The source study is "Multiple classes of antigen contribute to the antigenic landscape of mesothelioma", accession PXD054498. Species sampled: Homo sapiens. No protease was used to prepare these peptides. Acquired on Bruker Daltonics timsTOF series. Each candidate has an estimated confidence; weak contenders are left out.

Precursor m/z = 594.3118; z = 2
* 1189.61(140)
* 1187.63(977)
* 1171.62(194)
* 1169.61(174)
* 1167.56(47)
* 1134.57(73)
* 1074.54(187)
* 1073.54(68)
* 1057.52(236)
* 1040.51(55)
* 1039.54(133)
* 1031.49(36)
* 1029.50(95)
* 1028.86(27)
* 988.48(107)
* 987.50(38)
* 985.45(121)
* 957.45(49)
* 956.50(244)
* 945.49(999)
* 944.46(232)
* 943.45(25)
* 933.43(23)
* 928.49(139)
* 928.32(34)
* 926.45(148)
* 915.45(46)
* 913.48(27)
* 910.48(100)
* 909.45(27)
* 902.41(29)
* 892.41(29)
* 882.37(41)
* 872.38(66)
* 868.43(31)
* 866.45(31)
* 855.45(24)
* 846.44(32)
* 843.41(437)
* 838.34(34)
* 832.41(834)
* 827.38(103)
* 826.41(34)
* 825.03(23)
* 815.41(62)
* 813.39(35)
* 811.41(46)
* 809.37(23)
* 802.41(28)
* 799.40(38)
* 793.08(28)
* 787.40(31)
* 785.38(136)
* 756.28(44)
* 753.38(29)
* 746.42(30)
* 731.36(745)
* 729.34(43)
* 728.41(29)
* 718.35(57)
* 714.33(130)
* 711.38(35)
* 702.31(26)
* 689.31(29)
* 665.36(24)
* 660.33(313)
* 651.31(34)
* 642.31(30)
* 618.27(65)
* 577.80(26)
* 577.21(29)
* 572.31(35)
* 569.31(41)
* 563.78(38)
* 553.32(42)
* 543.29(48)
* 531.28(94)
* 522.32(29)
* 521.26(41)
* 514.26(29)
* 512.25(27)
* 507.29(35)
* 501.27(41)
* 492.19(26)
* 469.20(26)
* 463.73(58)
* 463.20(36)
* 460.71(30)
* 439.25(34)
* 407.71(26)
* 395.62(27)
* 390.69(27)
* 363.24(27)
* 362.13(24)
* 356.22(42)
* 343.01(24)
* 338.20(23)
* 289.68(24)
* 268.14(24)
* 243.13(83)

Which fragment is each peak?
531.28: y4 | 660.33: y5 +E | 731.36: y6 +A | 832.41: y7 +T | 945.49: y8 +L | 1074.54: y9 +E | 243.13: b2 +LE | 356.22: b3 +L | 514.26: y4-NH3 | 642.31: y5-H2O | 714.33: y6-NH3 | 1057.52: y9-NH3 | 338.20: b3-H2O | 439.25: b4-H2O | 753.38: b7-H2O | 1187.63: p

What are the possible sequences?
LELTAENERL
Conf.: confident, 99%

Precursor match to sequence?
Expected m/z 594.3170; deviation -8.7 ppm.

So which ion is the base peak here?
Peak at m/z 945.49, assigned y8: the last 8 residues (LTAENERL), charge 1+.

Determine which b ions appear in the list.
b2 and b3.